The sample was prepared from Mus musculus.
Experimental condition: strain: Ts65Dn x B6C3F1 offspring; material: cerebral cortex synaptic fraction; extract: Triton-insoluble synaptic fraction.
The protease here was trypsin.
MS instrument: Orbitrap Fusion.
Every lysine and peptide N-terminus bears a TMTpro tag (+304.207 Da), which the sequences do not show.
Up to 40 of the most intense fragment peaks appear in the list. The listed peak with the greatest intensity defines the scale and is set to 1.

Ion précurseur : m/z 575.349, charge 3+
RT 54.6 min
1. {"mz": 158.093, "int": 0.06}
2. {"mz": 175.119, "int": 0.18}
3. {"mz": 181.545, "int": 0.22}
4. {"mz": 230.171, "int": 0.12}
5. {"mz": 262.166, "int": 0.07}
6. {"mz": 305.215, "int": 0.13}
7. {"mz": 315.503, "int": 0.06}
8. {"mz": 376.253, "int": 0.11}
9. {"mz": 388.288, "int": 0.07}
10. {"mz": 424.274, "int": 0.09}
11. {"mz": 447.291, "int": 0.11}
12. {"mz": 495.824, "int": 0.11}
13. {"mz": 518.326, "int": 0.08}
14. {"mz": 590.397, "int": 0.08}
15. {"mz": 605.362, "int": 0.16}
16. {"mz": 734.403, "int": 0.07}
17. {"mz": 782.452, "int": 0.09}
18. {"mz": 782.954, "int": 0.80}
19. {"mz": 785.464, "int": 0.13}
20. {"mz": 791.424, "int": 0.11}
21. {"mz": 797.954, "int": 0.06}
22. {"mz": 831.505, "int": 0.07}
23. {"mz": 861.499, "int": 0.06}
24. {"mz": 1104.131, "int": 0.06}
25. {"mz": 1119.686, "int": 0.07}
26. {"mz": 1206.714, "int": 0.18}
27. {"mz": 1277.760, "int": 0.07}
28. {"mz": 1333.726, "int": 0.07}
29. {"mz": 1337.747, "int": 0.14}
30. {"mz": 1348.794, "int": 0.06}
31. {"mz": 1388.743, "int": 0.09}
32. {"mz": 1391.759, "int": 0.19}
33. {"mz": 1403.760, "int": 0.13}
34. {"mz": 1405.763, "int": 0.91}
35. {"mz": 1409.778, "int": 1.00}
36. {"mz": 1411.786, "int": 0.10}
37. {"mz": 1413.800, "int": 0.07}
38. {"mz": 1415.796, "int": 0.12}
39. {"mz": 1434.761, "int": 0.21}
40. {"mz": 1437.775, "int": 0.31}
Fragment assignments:
158.093 → y1-NH3
175.119 → y1
305.215 → tag ion
376.253 → b1
447.291 → b2
495.824 → y6^2
518.326 → b3
590.397 → y2-NH3
605.362 → b4
734.403 → b5
791.424 → b6
1119.686 → y7
1206.714 → y8
1277.760 → y9
1348.794 → y10
Proposed peptide: AAASEGVQVKR (confidence 99%)
Mods: only the fixed ones; Molecular formula: C62[13C]14H132N18[15N]4O22; Monoisotopic mass: 1723.0238 Da; Protein's organism: Mus musculus; Precursor neutral mass: 1723.025 Da; Order not fixed by the main ion series: V7-K10